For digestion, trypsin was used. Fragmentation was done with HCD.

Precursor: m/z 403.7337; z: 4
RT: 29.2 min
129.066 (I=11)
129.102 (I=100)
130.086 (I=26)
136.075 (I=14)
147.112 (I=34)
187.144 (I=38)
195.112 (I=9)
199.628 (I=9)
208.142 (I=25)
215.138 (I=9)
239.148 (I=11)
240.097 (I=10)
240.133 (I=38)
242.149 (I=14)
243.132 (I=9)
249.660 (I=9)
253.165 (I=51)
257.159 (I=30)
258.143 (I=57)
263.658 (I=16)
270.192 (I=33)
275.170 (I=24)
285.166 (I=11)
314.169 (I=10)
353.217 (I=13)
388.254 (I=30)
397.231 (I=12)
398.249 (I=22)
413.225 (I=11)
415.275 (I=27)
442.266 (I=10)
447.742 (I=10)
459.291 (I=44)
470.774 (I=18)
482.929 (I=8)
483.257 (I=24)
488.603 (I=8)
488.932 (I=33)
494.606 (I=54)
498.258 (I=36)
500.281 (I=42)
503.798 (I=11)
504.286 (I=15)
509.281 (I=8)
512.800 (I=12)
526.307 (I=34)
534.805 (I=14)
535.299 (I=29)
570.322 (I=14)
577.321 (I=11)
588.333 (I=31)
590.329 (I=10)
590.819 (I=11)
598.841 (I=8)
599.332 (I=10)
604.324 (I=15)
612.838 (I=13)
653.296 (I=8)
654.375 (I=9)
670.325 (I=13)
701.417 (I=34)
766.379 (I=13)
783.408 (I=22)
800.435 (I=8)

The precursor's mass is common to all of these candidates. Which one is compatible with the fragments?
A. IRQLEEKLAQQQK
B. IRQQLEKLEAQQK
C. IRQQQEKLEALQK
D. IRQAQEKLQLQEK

C
Number of matched b and y ions: 6 for A, 8 for B, 16 for C and 5 for D.

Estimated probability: 0.99
Assigned peaks: 147.112 [y1], 275.170 [y2], 388.254 [y3], 459.291 [y4], 588.333 [y5], 701.417 [y6], 500.281 [y12 3+], 270.192 [b2], 398.249 [b3], 199.628 [b3 2+], 526.307 [b4], 263.658 [b4 2+], 783.408 [b6], 512.800 [b8 2+], 577.321 [b9 2+], 612.838 [b10 2+], 129.102 [y1-H2O], 130.086 [y1-NH3], 257.159 [y2-H2O], 258.143 [y2-NH3], 442.266 [y4-NH3], 570.322 [y5-H2O], 470.774 [y8-H2O 2+], 534.805 [y9-H2O 2+], 535.299 [y9-NH3 2+], 253.165 [b2-NH3], 509.281 [b4-NH3], 766.379 [b6-NH3], 447.742 [b7-NH3 2+], 504.286 [b8-NH3 2+], 604.324 [b10-NH3 2+], 215.138 [LE-CO internal], 242.149 [LQ internal], 243.132 [LE internal], 285.166 [RQ internal], 314.169 [LEA internal], 413.225 [RQQ internal]